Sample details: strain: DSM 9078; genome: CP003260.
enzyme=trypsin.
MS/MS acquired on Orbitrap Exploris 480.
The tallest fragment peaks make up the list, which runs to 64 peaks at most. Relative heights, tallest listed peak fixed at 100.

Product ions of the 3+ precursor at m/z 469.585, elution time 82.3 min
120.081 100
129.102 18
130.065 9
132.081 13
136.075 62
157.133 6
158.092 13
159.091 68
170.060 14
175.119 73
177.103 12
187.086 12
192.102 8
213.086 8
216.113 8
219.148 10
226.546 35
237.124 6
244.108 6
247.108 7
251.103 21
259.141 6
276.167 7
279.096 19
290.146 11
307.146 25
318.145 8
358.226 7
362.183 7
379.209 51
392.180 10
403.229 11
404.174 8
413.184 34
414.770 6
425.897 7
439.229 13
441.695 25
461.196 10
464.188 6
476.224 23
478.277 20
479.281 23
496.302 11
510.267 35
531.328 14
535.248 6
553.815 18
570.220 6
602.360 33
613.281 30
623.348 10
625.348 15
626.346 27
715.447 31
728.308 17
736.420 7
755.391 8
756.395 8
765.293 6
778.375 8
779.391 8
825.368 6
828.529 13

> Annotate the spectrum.
  136.075 Imm-Y
  158.092 y(1)-17
  159.091 Imm-W
  175.119 y(1)
  290.146 y(2)
  358.226 y(6)^2
  392.180 internal DYL
  403.229 y(3)
  414.770 y(7)^2
  496.302 y(8)^2
  531.328 y(4)
  553.815 y(9)^2
  602.360 y(5)
  715.447 y(6)
  828.529 y(7)

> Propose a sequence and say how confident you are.
GGWDYLLAKLDR, 0.99

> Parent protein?
Fibronectin type-III domain-containing protein (Ferpe_1845, H9UEF3), residues 834 to 845.

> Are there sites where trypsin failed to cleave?
n = 1; after K9.

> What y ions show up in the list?
y1, y2, y3, y4, y5, y6, y7, y8 and y9.